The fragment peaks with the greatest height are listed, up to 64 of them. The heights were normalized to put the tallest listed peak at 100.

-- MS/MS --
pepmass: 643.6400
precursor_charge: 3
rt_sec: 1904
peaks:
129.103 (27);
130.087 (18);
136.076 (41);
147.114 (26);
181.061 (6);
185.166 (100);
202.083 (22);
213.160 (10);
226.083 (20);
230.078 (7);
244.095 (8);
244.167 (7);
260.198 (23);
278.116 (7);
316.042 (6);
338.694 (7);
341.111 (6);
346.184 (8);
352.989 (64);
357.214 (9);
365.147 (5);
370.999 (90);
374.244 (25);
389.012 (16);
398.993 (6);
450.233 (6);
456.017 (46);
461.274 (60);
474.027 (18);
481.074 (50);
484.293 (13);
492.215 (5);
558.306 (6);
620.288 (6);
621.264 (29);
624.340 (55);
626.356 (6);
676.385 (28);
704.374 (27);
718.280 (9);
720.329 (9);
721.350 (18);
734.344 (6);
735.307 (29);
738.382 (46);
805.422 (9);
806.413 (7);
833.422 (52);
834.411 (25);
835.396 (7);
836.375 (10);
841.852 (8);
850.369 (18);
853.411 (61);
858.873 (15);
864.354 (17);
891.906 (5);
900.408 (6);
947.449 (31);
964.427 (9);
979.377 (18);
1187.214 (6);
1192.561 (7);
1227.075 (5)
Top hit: RAAGKGYENEDNYSNIK
Estimated probability: 0.90
Mods: none
Calculated monoisotopic mass: 1927.9024 Da
Precursor mass error: -2.2 ppm
Protein match: Phosphatidylinositol-3-phosphate phosphatase MTMR7 (MTMR7, Q9Y216)
Measured neutral mass: 1927.898 Da
Order taken from the database: R1-K5, G6-E8, N9-E10
Fragment assignments:
y1-H2O: 129.10
y1-NH3: 130.09
immonium Y: 136.08
y1: 147.11
y2: 260.20
y3-NH3: 357.21
int NYS: 365.15
y3: 374.24
y4: 461.27
b5: 484.29
y5: 624.34
y6-NH3: 721.35
y6: 738.38
b8: 833.42
y7-H2O: 835.40
y7-NH3: 836.38
y7: 853.41
b16++: 891.91
y8-H2O: 964.43

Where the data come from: Species: Homo sapiens. The fragments were produced by HCD.